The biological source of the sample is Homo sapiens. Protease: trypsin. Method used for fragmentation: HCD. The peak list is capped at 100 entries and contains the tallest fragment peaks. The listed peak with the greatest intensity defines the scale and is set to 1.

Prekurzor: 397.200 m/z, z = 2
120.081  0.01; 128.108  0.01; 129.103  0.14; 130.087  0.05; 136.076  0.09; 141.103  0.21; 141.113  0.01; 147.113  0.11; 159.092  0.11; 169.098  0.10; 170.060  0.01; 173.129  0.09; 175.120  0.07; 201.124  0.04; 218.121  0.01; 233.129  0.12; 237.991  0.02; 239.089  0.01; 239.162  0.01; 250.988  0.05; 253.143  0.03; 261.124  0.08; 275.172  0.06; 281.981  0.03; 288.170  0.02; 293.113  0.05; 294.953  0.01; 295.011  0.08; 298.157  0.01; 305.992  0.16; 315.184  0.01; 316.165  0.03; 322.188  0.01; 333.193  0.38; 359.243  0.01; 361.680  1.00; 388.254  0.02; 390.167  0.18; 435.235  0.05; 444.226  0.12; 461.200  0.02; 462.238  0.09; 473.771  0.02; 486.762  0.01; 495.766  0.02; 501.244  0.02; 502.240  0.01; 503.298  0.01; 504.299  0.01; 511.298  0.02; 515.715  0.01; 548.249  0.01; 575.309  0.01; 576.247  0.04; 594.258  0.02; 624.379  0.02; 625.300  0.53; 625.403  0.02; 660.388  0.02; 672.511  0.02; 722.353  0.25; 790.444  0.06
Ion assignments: 129.10 y1-H2O; 130.09 y1-NH3; 136.08 immonium Y; 141.10 a2; 147.11 y1; 159.09 immonium W; 169.10 b2; 233.13 int PY-CO; 261.12 int PY; 293.11 int YE; 315.18 y2-H2O; 316.17 y2-NH3; 333.19 y2; 361.68 y5(2+); 390.17 int PYE; 444.23 y3-H2O; 461.20 b4; 462.24 y3; 576.25 int PYEW; 625.30 y4; 722.35 y5
Ranking:
- APYEWK: 99%
Mods: none; Formula: C39H52N8O10; Monoisotopic mass: 792.3806 Da; Matched intensity: 76%; Bond coverage: 5 of 5; Source protein: Gamma-glutamyl hydrolase (GGH, Q92820); Precursor neutral mass: 792.385 Da